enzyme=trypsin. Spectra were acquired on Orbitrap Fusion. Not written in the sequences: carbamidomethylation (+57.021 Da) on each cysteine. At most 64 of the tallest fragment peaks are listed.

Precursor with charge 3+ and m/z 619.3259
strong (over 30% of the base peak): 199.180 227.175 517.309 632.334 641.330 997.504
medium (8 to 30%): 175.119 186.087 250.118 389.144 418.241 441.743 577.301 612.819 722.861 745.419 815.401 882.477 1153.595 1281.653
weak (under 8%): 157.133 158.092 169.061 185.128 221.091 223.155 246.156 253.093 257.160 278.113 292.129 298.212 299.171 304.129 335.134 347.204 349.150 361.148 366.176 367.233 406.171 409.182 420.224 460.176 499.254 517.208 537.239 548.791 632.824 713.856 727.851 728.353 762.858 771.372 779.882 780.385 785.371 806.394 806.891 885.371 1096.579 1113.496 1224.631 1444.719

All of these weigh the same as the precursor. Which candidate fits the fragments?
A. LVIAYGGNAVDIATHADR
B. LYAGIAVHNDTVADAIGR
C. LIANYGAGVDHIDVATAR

Option C: LIANYGAGVDHIDVATAR. The number of matched b and y ions is 3 for A, 1 for B and 25 for C.

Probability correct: 99%
Annotated peaks:
ion	m/z
y1+	175.119
y2+	246.156
y3+	347.204
y4+	418.241
y5+	517.309
y7+	745.419
y8+	882.477
y8++	441.743
y9+	997.504
y9++	499.254
y10+	1096.579
y10++	548.791
y11+	1153.595
y11++	577.301
y13+	1281.653
y13++	641.330
y14+	1444.719
y14++	722.861
y15++	779.882
y16++	815.401
b2+	227.175
b3+	298.212
b6+	632.334
b12+	1224.631
b12++	612.819
y1-NH3+	158.092
y14-H2O++	713.856
y15-NH3++	771.372
y16-H2O++	806.394
y16-NH3++	806.891
a2+	199.180
internal IA-CO	157.133
internal IA	185.128
internal AN	186.087
internal YG	221.091
internal NY-CO	250.118
internal DH	253.093
internal NY	278.113
internal YGA	292.129
internal IAN	299.171
internal NYG	335.134
internal ANY	349.150
internal DHI	366.176
internal ANYG	406.171
internal GVDH	409.182
y15++ M+1	780.385